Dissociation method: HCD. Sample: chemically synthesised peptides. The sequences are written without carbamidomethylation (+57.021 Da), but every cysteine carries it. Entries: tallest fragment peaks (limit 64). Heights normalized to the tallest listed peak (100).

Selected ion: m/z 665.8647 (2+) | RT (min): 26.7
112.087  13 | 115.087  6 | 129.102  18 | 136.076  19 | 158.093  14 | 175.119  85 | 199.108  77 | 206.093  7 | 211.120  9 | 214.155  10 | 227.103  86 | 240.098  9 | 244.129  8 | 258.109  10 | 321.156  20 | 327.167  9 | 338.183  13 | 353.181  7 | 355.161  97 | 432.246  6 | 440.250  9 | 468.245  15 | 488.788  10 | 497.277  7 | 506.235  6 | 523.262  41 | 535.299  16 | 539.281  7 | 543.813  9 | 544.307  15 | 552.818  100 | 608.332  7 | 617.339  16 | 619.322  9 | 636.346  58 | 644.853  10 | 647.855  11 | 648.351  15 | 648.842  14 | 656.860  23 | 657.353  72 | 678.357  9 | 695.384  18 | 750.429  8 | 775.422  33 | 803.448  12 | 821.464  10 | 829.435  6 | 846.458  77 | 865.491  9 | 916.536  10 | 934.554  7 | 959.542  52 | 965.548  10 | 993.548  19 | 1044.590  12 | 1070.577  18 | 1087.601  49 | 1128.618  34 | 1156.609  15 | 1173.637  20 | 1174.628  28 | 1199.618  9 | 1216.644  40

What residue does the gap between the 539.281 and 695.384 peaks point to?
Between the peaks lies a gap of 156.103, matching arginine (R), for which the residue mass is 156.101.

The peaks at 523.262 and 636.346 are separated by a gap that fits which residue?
They sit 113.084 apart, and that matches leucine or isoleucine (L/I) (residue mass 113.084).

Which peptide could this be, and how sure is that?
PEQLARLGQYR
Assignment confidence: almost certain, 99%
Also possible: nothing close

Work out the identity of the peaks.
112.09 R-NH3 immonium, 136.08 Y immonium, 158.09 y1-NH3, 175.12 y1, 199.11 a2, 227.10 b2, 240.10 EQ-H2O internal, 258.11 EQ internal, 321.16 y2-NH3, 327.17 a3, 338.18 y2, 355.16 b3, 432.25 y7++, 440.25 a4, 468.25 b4, 488.79 y8++, 497.28 b9++, 506.24 y4-NH3, 523.26 y4, 539.28 b5, 544.31 y9-NH3++, 552.82 y9++, 608.33 y10-H2O++, 617.34 y10++, 619.32 y5-NH3, 636.35 y5, 656.86 precursor-H2O++, 657.35 precursor-NH3++, 678.36 b6-NH3, 695.38 b6, 775.42 y6-NH3, 846.46 y7-NH3, 865.49 b8, 959.54 y8-NH3, 965.55 a9, 993.55 b9, 1087.60 y9-NH3, 1128.62 a10, 1156.61 b10, 1216.64 y10-NH3

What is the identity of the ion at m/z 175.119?
That's y1 at m/z 175.119, in other words the last residue (R), charge 1+.

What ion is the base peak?
m/z 552.818, ion y9++, the last 9 residues (QLARLGQYR), charge 2+.

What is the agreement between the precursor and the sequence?
With a calculated m/z of 665.8649, the error comes to -0.4 ppm.